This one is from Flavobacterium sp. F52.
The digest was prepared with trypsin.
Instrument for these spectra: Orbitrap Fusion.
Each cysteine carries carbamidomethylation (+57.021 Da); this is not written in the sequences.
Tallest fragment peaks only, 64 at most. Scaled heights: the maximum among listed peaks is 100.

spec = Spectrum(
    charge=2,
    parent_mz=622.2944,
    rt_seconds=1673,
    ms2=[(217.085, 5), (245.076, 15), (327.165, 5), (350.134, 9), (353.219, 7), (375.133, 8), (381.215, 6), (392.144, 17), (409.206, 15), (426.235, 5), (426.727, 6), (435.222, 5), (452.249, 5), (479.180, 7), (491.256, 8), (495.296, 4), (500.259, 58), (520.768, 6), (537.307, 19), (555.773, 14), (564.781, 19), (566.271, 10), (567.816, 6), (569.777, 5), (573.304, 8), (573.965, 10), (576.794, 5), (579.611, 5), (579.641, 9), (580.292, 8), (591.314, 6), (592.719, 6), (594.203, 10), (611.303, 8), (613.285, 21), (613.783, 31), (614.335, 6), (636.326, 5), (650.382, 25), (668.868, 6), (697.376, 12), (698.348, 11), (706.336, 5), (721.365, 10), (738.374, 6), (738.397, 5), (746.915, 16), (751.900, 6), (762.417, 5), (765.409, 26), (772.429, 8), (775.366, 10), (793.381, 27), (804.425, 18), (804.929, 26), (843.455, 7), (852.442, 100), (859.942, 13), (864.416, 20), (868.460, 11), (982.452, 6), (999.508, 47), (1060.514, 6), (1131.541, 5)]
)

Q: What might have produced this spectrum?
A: DEFSDLKFDK
Posterior probability: 99%

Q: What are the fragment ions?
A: a_2 217.09; b_2 245.08; internal FSD 350.13; b_3 392.14; y_3 409.21; y_7 2+ 426.73; b_4 479.18; y_8-H2O 2+ 491.26; y_8 2+ 500.26; y_4 537.31; y_9-H2O 2+ 555.77; y_9 2+ 564.78; b_5 594.20; precursor-H2O 2+ 613.29; precursor-NH3 2+ 613.78; y_5 650.38; y_6 765.41; y_7 852.44; b_8 982.45; y_8 999.51

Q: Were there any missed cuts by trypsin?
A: It contains 1, located after K7.